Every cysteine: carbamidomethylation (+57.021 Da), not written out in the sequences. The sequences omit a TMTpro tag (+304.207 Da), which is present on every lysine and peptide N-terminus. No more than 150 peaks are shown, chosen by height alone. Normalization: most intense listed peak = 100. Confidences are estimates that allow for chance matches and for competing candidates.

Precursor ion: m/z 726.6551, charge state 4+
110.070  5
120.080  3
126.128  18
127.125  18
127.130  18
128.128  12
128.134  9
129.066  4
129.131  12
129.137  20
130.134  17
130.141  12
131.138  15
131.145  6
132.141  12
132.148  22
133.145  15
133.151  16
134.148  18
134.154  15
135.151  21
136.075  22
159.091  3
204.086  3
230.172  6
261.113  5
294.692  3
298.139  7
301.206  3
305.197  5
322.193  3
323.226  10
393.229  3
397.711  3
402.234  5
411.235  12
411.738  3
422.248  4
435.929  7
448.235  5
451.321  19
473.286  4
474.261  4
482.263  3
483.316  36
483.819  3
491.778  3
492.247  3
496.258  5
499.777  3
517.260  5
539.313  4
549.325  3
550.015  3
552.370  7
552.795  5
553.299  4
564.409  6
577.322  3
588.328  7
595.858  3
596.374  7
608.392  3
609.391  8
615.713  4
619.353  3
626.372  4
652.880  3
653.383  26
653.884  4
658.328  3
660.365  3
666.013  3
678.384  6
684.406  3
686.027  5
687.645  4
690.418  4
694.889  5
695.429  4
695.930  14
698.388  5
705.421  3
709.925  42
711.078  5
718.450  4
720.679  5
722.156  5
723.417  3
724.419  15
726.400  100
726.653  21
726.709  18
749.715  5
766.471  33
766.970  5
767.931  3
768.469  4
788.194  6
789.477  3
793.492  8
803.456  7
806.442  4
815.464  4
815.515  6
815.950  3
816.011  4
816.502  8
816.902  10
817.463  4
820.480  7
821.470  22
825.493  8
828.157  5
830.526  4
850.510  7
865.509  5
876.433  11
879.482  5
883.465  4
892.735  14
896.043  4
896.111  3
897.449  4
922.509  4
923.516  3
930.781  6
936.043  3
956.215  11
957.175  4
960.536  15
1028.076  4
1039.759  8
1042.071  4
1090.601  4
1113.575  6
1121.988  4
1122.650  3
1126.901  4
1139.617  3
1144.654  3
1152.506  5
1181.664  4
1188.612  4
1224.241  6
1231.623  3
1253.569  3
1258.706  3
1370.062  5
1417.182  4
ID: DIKPENLLVCEYPDGTK
Assignment confidence: 0.99
Calculated mass: 2902.5932 Da | Error: -0.6 ppm | Bonds covered: 12 of 16 | Protein: Serine/threonine-protein kinase DCLK2 (DCLK2, Q8N568) | Protein's organism: Homo sapiens | Observed mass: 2902.591 Da | Order taken from the database: D1-K3, P4-E5, V9-C10
Peak identities: 451.321 y1, 552.370 y2, 609.391 y3, 305.197 y3 2+, 724.419 y4, 821.470 y5, 411.235 y5 2+, 1113.575 y7, 483.316 b3 2+, 596.374 b5 2+, 653.383 b6 2+, 709.925 b7 2+, 766.471 b8 2+, 960.536 b11 2+, 1042.071 b12 2+, 1090.601 b13 2+, 803.456 y5-H2O, 402.234 y5-H2O 2+, 1139.617 b14-NH3 2+, 722.156 p-H2O 4+, 726.653 p 4+, 136.075 Imm-Y, 126.128 tag reporter, 127.125 tag reporter, 127.130 tag reporter, 128.128 tag reporter, 128.134 tag reporter, 129.131 tag reporter, 129.137 tag reporter, 130.134 tag reporter, 130.141 tag reporter, 131.138 tag reporter, 131.145 tag reporter, 132.141 tag reporter, 132.148 tag reporter, 133.145 tag reporter, 133.151 tag reporter, 134.148 tag reporter, 134.154 tag reporter, 135.151 tag reporter, 411.738 y5 2+ iso1, 483.819 b3 2+ iso1, 653.884 b6 2+ iso1, 766.970 b8 2+ iso1

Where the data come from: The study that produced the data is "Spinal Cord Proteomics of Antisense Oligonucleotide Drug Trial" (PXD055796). The sample comes from Homo sapiens. Experimental condition: run type: fraction series; material: spinal cord tissue; extract: high-pH reversed-phase peptide fraction; fraction: 86. The proteins were cleaved with trypsin. Note that the data were acquired on Orbitrap Astral with HCD fragmentation.